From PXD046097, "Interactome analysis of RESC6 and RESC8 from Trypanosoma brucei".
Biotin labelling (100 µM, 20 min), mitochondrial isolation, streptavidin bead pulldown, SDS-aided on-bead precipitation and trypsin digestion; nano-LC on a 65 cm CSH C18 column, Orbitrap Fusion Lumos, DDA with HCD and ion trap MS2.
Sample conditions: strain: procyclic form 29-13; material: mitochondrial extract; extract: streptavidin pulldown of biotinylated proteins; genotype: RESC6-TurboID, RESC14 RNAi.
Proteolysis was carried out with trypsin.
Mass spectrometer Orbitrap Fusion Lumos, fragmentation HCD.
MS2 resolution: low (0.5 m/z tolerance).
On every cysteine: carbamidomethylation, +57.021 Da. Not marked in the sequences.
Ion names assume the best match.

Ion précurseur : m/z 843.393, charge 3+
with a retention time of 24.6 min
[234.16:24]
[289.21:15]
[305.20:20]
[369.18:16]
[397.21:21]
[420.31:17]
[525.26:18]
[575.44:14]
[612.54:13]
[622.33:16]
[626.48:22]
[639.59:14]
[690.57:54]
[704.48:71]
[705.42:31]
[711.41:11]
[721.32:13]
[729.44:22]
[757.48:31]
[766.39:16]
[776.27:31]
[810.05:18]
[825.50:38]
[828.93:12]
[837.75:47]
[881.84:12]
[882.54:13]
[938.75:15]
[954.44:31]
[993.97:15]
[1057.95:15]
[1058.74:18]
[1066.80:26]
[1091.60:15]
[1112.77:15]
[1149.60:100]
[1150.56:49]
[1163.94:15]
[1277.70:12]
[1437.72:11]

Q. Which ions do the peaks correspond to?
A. y2 = 234.16, y3 = 305.20, a4 = 369.18, b4 = 397.21, y4 = 420.31, b5 = 525.26, y11++ = 575.44, y6 = 622.33, b11++ = 626.48, y12++ = 639.59, b12++ = 690.57, y7 = 721.32, y20+++ = 757.48, b7 = 766.39, y21+++ = 776.27, y22+++ = 810.05, prec-H2O+++ = 837.75, y16++ = 881.84, y17++ = 938.75, b9 = 954.44, y19++ = 1066.80, b10 = 1091.60, b20++ = 1112.77, y11 = 1149.60, y11 isotope = 1150.56, y21++ = 1163.94, y12 = 1277.70, y13 = 1437.72

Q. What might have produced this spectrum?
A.
1) TTGHQQLGMHCKPTTEVSDDASK, high

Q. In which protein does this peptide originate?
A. DUF7759 domain-containing protein (Tb04.3M17.610, Q584J4), residues 122 to 144.